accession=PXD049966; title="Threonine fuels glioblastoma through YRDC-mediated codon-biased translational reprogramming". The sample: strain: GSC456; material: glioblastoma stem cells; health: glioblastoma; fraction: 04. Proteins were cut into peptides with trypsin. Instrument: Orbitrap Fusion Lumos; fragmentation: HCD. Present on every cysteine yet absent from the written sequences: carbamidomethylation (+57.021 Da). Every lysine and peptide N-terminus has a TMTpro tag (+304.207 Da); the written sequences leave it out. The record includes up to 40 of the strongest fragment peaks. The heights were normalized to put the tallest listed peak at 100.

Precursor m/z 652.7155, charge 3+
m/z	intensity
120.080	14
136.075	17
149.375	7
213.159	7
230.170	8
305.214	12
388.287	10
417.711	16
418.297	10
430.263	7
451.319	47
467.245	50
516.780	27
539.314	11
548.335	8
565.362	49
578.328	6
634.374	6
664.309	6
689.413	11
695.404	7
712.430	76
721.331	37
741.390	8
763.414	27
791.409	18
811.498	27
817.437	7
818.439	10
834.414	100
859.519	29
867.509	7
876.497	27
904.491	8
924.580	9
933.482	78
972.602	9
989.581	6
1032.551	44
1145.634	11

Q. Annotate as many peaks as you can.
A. 451.319 (y1+ +K), 565.362 (y2+ +N), 712.430 (y3+ +F), 811.498 (y4+ +V), 924.580 (y5+ +L), 664.309 (b3+ +DED), 721.331 (b4+ +G), 834.414 (b5+ +L), 933.482 (b6+ +V), 1032.551 (b7+ +V), 1145.634 (b8+ +L), 548.335 (y2-NH3+), 695.404 (y3-NH3+), 213.159 (LV internal), 120.080 (imm(F)), 305.214 (cleaved tag)

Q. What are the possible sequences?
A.
* DEDGLVVLVFNK: 0.99